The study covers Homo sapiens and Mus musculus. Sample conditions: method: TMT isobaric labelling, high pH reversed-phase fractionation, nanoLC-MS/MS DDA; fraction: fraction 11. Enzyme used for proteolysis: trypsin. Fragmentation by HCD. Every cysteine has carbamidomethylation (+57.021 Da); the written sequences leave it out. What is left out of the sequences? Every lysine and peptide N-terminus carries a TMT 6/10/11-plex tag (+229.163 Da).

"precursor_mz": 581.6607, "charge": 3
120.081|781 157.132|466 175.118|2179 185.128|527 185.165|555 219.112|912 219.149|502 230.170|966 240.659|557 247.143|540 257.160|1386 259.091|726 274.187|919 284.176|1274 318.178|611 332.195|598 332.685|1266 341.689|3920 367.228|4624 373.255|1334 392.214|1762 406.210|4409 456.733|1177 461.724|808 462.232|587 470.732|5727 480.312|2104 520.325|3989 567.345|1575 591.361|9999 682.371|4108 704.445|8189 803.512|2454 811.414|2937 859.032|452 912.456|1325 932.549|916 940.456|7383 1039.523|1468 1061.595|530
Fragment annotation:
120.081  immonium F
157.132  internal-LA-CO
175.118  y1
185.128  internal-LA
219.112  internal-AF
219.149  internal-FV-CO
230.170  tag ion
240.659  b2++
247.143  internal-FV
257.160  y2-NH3
259.091  internal-EE
274.187  y2
284.176  b3++
318.178  internal-AFV
332.195  internal-LAF
332.685  b4-H2O++
341.689  b4++
367.228  b1
373.255  y3
406.210  b5++
461.724  b6-H2O++
470.732  b6++
480.312  b2
520.325  y4
567.345  b3
591.361  y5
682.371  b4
704.445  y6
803.512  y7
811.414  b5
912.456  a6
932.549  y8
940.456  b6
1039.523  b7
1061.595  y9
Candidates: {"HLSDEEVLAFVVR": 0.99}
Modified residues: only the fixed ones
Molecular formula: C76[13C]4H128N19[15N]O23
Calculated mass: 1741.9566 Da
Matched intensity: 95%
Backbone bonds with an ion: 12 of 12
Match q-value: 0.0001
Measured neutral mass: 1741.960 Da